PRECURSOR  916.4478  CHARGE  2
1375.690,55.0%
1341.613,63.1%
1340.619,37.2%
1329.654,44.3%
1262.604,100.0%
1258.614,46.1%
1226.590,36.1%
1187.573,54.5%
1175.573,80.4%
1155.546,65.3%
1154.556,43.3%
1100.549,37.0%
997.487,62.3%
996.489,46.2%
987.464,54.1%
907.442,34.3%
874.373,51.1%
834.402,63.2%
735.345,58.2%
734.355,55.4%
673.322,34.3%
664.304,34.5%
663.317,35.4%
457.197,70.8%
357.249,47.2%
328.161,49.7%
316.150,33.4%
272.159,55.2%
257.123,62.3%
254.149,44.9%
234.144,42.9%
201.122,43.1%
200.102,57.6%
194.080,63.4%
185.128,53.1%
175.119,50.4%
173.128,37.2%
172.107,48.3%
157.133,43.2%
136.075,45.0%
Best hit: [+57.0215]-AAGAELSGDEDLVEAISK (0.40); other (0.60)
Ions assigned: 1262.604 is y12; 1175.573 is y11; 257.123 is b3; 200.102 is b2; 272.159 is int(AIS); 1375.690 is y13; 328.161 is b4; 172.107 is a2; 254.149 is int(AIS-H2O); 234.144 is y2; 1100.549 is y10-H2O; 907.442 is p-H2O++

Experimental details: The sample: organism: Synechococcus; treatment: cyanophage infection. The proteins underwent trypsin digestion. Fragmentation was carried out by HCD, with Q Exactive as the instrument.